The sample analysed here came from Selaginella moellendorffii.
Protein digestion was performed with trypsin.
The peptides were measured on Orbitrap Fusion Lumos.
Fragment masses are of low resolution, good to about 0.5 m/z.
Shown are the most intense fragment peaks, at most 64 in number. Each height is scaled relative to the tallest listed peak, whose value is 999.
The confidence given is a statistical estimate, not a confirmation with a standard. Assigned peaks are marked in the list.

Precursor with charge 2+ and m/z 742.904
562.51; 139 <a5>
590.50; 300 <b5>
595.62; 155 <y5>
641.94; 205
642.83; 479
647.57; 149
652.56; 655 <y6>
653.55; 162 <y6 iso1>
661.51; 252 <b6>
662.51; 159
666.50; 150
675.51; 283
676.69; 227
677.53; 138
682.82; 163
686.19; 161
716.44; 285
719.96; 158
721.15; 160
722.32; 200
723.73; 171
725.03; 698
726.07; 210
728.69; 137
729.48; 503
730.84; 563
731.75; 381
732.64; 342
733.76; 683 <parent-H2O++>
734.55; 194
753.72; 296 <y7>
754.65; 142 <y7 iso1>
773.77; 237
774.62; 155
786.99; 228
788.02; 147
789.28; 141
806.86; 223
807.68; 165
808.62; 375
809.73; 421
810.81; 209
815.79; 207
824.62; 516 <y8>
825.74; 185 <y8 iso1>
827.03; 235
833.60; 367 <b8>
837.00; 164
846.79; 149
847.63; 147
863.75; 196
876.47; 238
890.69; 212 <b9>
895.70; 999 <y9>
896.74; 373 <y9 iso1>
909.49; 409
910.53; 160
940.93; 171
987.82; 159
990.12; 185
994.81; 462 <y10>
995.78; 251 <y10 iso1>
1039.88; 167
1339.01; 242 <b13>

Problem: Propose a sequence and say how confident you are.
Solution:
* YDVLVAATGSTFIK (confidence 99%)

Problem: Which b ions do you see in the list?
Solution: b5, b6, b8, b9 and b13.